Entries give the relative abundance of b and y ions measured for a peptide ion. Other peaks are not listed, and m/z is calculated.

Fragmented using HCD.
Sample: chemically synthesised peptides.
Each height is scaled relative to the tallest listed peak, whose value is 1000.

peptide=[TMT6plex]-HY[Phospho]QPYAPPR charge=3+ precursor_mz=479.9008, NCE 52
[
peak 175.119 / 400 (y1+)
peak 184.118 / 90 (b1++)
peak 185.116 / 20 (y3++)
peak 272.172 / 190 (y2+)
peak 305.633 / 80 (b2++)
peak 367.229 / 1000 (b1+)
peak 369.224 / 230 (y3+)
peak 369.662 / 60 (b3++)
peak 440.262 / 200 (y4+)
peak 603.325 / 70 (y5+)
peak 610.259 / 110 (b2+)
peak 700.378 / 30 (y6+)
peak 738.317 / 30 (b3+)
]

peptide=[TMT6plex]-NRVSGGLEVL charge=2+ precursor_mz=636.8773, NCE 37
[
peak 132.102 / 50 (y1+)
peak 231.170 / 70 (y2+)
peak 344.213 / 10 (b1+)
peak 372.222 / 10 (b5++)
peak 400.732 / 40 (b6++)
peak 457.274 / 100 (b7++)
peak 500.314 / 20 (b2+)
peak 521.796 / 1000 (b8++)
peak 571.330 / 170 (b9++)
peak 800.458 / 20 (b6+)
peak 913.542 / 40 (b7+)
peak 1042.584 / 130 (b8+)
]

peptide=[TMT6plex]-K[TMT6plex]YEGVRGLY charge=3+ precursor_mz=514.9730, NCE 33
[
peak 182.081 / 1000 (y1+)
peak 294.218 / 667 (b1++)
peak 295.165 / 146 (y2+)
peak 352.187 / 21 (y3+)
peak 375.749 / 208 (b2++)
peak 440.271 / 771 (b3++)
peak 468.781 / 458 (b4++)
peak 508.288 / 42 (y4+)
peak 518.316 / 604 (b5++)
peak 596.366 / 21 (b6++)
peak 607.356 / 42 (y5+)
peak 664.378 / 417 (y6+)
peak 681.419 / 62 (b8++)
peak 793.420 / 146 (y7+)
peak 956.484 / 229 (y8+)
]

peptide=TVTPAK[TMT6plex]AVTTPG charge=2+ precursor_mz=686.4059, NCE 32
[
peak 173.092 / 1000 (y2+)
peak 201.123 / 460 (b2+)
peak 274.140 / 180 (y3+)
peak 302.171 / 210 (b3+)
peak 449.782 / 200 (b7++)
peak 535.824 / 140 (y9++)
peak 827.519 / 100 (b6+)
peak 898.556 / 560 (b7+)
peak 997.624 / 340 (b8+)
peak 1070.641 / 490 (y9+)
peak 1098.672 / 310 (b9+)
peak 1171.688 / 250 (y10+)
peak 1199.720 / 280 (b10+)
]

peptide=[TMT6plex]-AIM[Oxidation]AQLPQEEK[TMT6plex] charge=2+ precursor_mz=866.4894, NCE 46
[
peak 301.207 / 1000 (b1+)
peak 376.276 / 340 (y1+)
peak 414.291 / 520 (b2+)
peak 505.318 / 210 (y2+)
peak 561.327 / 110 (b3+)
peak 632.364 / 60 (b4+)
peak 634.361 / 160 (y3+)
peak 760.422 / 50 (b5+)
peak 762.419 / 60 (y4+)
peak 859.472 / 460 (y5+)
peak 972.556 / 50 (y6+)
]

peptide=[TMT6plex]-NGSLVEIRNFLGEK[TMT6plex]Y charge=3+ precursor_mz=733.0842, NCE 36
[
peak 182.081 / 59 (y1+)
peak 344.213 / 235 (b1+)
peak 401.235 / 59 (b2+)
peak 488.267 / 177 (b3+)
peak 539.339 / 235 (y2+)
peak 549.827 / 177 (b8++)
peak 601.351 / 353 (b4+)
peak 606.849 / 59 (b9++)
peak 668.382 / 59 (y3+)
peak 684.896 / 1000 (y9++)
peak 700.419 / 353 (b5+)
peak 725.403 / 412 (y4+)
peak 829.462 / 588 (b6+)
peak 829.957 / 118 (b13++)
peak 838.487 / 177 (y5+)
peak 927.520 / 118 (y14++)
peak 985.556 / 118 (y6+)
peak 1099.599 / 59 (y7+)
]